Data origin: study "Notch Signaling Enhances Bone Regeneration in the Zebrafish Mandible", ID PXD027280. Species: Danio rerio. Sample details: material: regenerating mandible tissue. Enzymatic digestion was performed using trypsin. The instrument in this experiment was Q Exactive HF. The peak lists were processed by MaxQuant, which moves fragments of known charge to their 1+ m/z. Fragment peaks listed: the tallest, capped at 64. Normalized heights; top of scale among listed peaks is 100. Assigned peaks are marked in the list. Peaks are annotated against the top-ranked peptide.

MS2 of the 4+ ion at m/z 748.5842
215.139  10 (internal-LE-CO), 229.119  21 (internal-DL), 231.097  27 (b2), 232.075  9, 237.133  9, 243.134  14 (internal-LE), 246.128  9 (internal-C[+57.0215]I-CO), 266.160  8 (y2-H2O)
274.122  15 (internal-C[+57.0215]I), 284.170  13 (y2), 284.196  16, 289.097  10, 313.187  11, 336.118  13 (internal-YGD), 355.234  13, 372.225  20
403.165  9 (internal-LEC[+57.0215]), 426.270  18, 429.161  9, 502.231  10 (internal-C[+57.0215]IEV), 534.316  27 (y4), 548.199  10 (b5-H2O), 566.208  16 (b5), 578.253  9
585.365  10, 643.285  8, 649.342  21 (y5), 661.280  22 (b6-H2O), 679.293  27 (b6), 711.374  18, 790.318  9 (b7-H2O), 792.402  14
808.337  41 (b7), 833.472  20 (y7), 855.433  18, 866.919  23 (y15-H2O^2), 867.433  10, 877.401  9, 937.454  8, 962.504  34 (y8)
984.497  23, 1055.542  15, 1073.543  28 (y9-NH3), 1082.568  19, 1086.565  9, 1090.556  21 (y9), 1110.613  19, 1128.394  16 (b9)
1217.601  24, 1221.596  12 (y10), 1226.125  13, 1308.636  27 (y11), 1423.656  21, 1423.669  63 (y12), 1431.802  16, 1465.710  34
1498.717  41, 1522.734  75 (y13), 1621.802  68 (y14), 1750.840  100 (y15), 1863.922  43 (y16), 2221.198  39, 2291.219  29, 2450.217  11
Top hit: TEYGDLEC[+57.0215]C[+57.0215]IEVVDSMQEAIDHIHK (0.99)
Formula: C125H195N33O46S3
Bond coverage: 17 of 24
From protein: Delta-1-pyrroline-5-carboxylate synthase (aldh18a1, A0A8M3B4R7)
Protein positions: 671-695
Observed mass: 2990.308 Da
Order not shown by the fragments: T1-E2, Y3-D5, A19-I20, H22-I23, H24-K25